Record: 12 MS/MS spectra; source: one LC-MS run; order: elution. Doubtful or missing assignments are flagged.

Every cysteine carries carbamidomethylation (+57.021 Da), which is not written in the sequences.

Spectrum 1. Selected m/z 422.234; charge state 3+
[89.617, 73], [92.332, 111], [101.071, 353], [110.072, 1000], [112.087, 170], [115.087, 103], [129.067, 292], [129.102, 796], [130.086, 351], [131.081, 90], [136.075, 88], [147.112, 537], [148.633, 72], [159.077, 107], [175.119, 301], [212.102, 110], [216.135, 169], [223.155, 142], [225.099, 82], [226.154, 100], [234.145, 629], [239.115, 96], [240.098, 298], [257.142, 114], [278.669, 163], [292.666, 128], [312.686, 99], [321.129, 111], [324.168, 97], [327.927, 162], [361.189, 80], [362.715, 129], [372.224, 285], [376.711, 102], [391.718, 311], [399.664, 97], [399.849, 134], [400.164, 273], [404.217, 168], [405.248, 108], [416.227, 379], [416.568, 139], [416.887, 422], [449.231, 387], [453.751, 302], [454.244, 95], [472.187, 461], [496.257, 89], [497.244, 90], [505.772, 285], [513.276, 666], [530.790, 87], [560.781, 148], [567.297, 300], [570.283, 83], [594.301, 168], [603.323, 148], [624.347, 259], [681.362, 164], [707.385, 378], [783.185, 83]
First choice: RRPSSPAPGPSR
How sure: fairly confident
Could also be: none
Assignments:
112.09,R-NH3 immonium
175.12,y1
257.14,y5 2+
292.67,b5 2+
376.71,b7 2+
416.23,y4
453.75,b9 2+
496.26,y5-NH3
513.28,y5
567.30,b5-NH3
681.36,y7

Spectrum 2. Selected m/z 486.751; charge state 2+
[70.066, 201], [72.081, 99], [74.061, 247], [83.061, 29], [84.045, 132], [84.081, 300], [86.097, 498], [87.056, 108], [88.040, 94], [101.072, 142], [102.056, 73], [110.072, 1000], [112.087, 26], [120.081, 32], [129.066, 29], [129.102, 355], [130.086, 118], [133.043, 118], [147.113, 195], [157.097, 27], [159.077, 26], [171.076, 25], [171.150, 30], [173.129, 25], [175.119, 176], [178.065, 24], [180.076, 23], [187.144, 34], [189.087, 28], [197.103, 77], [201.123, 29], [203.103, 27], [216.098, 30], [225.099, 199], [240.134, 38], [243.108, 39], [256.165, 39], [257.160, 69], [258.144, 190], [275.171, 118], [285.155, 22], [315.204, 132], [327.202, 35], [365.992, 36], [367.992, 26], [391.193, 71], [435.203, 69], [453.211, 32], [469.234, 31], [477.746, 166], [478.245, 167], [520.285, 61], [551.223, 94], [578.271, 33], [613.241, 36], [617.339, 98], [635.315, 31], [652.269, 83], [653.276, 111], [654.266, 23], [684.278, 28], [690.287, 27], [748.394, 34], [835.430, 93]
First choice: HSLSLCQK
How sure: confident
Could also be: none
Assignments:
84.05,Q-NH3 immonium
84.08,K-NH3 immonium
86.10,L/I immonium
101.07,Q immonium
110.07,H immonium
129.10,y1-H2O
130.09,y1-NH3
133.04,C(cam) immonium
147.11,y1
173.13,internal SL-CO
197.10,a2
201.12,internal SL
225.10,b2
257.16,y2-H2O
258.14,y2-NH3
275.17,y2
435.20,y3
477.75,prec-H2O 2+
478.25,prec-H2O 2+ M+1
520.29,b5-H2O
635.32,y5
748.39,y6
835.43,y7

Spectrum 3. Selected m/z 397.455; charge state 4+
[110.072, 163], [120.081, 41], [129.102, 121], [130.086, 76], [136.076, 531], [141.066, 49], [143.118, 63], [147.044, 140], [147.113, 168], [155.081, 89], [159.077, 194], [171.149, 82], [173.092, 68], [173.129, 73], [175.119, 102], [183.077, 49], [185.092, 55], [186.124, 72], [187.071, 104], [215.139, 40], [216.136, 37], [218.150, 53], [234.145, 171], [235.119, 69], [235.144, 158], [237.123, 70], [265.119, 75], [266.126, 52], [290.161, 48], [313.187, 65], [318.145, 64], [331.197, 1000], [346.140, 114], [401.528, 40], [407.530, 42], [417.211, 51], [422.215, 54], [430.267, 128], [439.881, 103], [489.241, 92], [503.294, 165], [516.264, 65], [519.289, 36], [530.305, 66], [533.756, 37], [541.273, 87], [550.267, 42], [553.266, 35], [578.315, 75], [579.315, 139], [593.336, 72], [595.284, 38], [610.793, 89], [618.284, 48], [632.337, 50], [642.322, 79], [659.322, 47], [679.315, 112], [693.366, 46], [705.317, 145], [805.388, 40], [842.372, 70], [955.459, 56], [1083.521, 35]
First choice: VVAPHQLHSEANER
How sure: fairly confident
Could also be: none
Assignments:
110.07,H immonium
171.15,a2
175.12,y1
407.53,y10 3+
439.88,y11 3+
489.24,y4
541.27,b10-NH3 2+
610.79,y10 2+
618.28,y5
642.32,b12 2+
659.32,y11 2+
705.32,y6
842.37,y7
955.46,y8
1083.52,y9

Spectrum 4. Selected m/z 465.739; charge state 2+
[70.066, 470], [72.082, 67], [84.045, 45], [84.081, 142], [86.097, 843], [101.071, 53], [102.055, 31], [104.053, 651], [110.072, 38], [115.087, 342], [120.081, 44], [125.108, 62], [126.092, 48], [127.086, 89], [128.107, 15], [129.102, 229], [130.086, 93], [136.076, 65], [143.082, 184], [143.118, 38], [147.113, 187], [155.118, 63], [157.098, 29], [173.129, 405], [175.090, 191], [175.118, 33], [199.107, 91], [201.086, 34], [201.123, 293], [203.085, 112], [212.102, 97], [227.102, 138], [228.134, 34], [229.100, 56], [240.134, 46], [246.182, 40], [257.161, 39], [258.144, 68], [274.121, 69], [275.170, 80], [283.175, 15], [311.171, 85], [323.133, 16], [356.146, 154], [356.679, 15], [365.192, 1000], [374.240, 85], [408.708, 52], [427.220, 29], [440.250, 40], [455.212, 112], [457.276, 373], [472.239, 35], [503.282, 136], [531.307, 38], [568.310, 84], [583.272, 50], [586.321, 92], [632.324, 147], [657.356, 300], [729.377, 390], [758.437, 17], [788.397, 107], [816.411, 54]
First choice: AAMAEPNVK
How sure: confident
Could also be: none
Assignments:
70.07,P immonium
72.08,V immonium
84.05,E-H2O immonium
84.08,K-NH3 immonium
102.06,E immonium
104.05,M immonium
115.09,a2
129.10,y1-H2O
130.09,y1-NH3
143.08,b2
147.11,y1
246.18,y2
274.12,b3
311.17,internal PNV
440.25,y4-NH3
457.28,y4
568.31,y5-H2O
586.32,y5
657.36,y6
788.40,y7
Likely interfering peptide: LSPEEVQK, charge 2, m/z 465.25; its peaks: b2 201.12, y2 275.17, y3 374.24, b4 427.22, y4 503.28, y5 632.32, y6 729.38, y7 816.41

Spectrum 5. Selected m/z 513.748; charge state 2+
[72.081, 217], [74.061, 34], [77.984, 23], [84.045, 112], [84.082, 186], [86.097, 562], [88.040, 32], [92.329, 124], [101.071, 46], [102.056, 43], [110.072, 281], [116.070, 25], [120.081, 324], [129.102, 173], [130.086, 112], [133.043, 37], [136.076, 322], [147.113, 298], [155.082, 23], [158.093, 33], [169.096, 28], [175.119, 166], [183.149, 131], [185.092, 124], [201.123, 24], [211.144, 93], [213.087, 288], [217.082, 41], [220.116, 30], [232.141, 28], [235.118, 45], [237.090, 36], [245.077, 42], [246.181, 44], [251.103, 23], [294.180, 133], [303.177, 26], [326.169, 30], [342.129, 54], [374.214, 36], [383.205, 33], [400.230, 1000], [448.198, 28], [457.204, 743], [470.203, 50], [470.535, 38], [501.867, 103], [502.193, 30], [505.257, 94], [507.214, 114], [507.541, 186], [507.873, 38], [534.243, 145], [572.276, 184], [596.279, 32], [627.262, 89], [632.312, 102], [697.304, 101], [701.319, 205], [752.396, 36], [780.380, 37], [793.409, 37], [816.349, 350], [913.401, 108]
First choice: LPDEGDPAGR
How sure: confident
Could also be: none
Assignments:
84.05,E-H2O immonium
86.10,L/I immonium
88.04,D immonium
102.06,E immonium
158.09,y1-NH3
169.10,internal PA
175.12,y1
183.15,a2
185.09,internal PD-CO
211.14,b2
213.09,internal PD
217.08,internal DE-CO
232.14,y2
245.08,internal DE
303.18,y3
326.17,b3
342.13,internal PDE
383.21,y4-NH3
400.23,y4
448.20,y9-H2O 2+
457.20,y9 2+
572.28,y6
627.26,b6
701.32,y7
816.35,y8
913.40,y9

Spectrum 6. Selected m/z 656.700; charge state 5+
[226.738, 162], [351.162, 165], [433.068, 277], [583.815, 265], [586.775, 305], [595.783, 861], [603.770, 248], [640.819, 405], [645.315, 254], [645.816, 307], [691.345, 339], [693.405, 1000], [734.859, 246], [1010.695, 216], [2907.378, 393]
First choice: TAAPHTTAHSGSAVCSDCSTDTAYHPQPVPR
How sure: tentative
Could also be: none
Assignments:
586.78,b13-H2O 2+
595.78,b13 2+
640.82,y11 2+
645.32,b14 2+
645.82,b14 2+ M+1
691.35,y12 2+
693.41,y6
734.86,y13 2+

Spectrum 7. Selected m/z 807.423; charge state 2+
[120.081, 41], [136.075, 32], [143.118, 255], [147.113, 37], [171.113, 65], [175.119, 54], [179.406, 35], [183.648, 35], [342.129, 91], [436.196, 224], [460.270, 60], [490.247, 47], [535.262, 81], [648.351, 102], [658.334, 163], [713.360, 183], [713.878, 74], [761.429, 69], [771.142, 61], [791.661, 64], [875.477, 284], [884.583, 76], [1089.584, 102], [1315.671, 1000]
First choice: GLQPEDVNLLVTCR
How sure: confident
Could also be: none
Assignments:
143.12,a2
171.11,b2
175.12,y1
342.13,internal PED
436.20,y3
535.26,y4
648.35,y5
658.33,y11 2+
713.36,y12-H2O 2+
761.43,y6
875.48,y7
1089.58,y9
1315.67,y11

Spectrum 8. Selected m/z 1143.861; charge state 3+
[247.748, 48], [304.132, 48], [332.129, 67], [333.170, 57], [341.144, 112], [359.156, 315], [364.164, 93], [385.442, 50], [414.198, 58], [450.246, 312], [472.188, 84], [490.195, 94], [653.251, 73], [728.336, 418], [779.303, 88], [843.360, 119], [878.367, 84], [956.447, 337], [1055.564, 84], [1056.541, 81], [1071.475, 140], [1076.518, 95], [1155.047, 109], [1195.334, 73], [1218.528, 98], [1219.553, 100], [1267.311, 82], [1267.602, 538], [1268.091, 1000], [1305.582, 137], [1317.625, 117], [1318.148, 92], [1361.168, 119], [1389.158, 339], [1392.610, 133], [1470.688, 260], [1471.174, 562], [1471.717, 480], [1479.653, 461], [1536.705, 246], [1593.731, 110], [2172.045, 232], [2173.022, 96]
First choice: SAAEMYGSVPEHPSPSPLLSSSFDLDYDFQR
How sure: fairly confident
Could also be: none
Assignments:
332.13,internal AEM
341.14,b4-H2O
359.16,b4
364.16,internal PEH
450.25,y3
472.19,b5-H2O
490.20,b5
653.25,b6
728.34,y5
779.30,b8-H2O
843.36,y6
878.37,b9-H2O
956.45,y7
1071.48,y8
1218.53,y9
1267.60,y22 2+
1305.58,y10
1389.16,y25 2+
1392.61,y11
1470.69,y26 2+
1479.65,y12

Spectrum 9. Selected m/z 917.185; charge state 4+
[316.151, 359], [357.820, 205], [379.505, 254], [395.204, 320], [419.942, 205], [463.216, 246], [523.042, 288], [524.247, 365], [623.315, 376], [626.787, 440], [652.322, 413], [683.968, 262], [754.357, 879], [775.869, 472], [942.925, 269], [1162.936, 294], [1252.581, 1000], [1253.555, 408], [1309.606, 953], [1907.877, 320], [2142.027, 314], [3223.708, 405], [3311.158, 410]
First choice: SEVFYPGETVVHGPGEATALEWGPNTWMVEYGR
How sure: fairly confident
Could also be: none
Assignments:
316.15,b3
395.20,y3
463.22,b4
524.25,y4
623.32,y5
626.79,y10 2+
754.36,y6
1252.58,y10
1309.61,y11

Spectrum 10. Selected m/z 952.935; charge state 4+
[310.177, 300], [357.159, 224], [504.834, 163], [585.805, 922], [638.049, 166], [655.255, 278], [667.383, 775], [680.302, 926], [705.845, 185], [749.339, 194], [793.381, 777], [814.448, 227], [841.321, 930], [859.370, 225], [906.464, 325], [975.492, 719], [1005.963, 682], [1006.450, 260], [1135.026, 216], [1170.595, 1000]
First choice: HQDEAVILSYVNGDPCPPETDDGEPCVFPFIYK
How sure: fairly confident
Could also be: none
Assignments:
310.18,y2
357.16,internal PCV
585.81,y9 2+
655.26,internal PPETDD
667.38,y5
680.30,b6
793.38,b7
814.45,y6
906.46,b8
975.49,b9-H2O
1005.96,y17 2+
1170.60,y9

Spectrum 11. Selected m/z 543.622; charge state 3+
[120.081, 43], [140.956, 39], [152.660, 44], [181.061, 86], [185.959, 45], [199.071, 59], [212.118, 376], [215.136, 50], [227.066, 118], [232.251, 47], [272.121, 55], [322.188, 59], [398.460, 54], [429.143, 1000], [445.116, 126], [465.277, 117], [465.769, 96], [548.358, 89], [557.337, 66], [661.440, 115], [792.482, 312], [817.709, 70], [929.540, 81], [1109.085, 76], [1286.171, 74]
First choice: EDDGVLAHMLLIFR
How sure: fairly confident
Could also be: none
Assignments:
120.08,F immonium
227.07,b2-H2O
322.19,y2
465.28,y7 2+
548.36,y4
557.34,y9 2+
661.44,y5
792.48,y6
929.54,y7

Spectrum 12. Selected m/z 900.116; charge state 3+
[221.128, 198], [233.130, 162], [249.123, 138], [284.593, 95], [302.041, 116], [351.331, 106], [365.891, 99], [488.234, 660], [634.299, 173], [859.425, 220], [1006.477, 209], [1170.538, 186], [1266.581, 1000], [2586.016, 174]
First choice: TFVSQPGFVGLEGLPYFLEEPEDK
How sure: tentative
Could also be: none
Assignments:
221.13,a2
249.12,b2
488.23,y4
859.43,y15-H2O 2+
1006.48,y8
1266.58,y10

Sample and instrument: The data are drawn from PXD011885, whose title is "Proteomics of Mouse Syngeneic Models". The sample comes from Mus musculus. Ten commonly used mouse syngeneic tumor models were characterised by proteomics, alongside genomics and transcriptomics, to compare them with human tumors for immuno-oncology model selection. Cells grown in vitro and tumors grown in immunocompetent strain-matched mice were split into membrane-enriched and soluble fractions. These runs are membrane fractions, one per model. The sample: strain: 4T1; tumor type: breast cancer; extract: membrane-enriched fraction. Cleaved with trypsin. For these measurements the instrument was Q Exactive and fragmentation was done by HCD.